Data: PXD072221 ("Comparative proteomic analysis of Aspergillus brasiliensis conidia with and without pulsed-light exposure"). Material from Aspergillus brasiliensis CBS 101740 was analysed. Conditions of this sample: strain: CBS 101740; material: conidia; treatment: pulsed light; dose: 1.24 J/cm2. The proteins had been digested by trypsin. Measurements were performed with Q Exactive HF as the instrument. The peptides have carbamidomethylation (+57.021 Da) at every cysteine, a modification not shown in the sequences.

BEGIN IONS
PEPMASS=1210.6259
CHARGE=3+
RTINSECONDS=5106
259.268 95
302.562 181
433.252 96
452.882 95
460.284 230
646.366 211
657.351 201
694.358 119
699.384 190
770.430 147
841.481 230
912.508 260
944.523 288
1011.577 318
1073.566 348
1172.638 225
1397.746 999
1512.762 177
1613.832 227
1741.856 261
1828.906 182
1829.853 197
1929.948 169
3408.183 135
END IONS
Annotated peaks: none
Rank 1: no reliable match
Neutral mass: 3628.856 Da